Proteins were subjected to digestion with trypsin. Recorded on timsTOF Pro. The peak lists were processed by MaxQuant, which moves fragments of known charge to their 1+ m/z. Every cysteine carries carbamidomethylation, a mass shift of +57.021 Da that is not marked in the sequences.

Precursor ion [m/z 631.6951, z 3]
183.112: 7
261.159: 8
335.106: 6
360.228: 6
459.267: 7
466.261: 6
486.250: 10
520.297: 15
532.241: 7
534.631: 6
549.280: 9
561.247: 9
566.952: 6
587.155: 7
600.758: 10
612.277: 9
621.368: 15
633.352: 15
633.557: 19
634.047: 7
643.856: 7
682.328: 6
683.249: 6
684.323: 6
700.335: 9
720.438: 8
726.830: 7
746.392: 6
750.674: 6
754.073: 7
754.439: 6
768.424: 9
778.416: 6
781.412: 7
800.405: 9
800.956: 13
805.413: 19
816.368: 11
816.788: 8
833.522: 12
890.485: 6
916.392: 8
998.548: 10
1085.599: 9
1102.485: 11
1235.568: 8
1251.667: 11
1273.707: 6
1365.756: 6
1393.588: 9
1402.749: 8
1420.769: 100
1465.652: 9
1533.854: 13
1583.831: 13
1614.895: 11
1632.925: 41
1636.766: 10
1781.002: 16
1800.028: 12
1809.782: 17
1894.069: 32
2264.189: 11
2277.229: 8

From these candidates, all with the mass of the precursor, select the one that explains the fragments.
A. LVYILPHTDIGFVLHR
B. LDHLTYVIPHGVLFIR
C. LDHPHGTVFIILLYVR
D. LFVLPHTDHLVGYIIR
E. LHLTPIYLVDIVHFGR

Choice D, LFVLPHTDHLVGYIIR. Looking at matched b and y ions, we get 1 for A, 1 for B, 1 for C, 10 for D and 1 for E.

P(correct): 99%
Fragment annotation:
m/z 621.368: y5
m/z 720.438: y6
m/z 833.522: y7
m/z 1085.599: y9
m/z 1420.769: y12
m/z 1533.854: y13
m/z 1632.925: y14
m/z 890.485: y15(2+)
m/z 261.159: b2
m/z 360.228: b3
m/z 1402.749: y12-H2O
m/z 1614.895: y14-H2O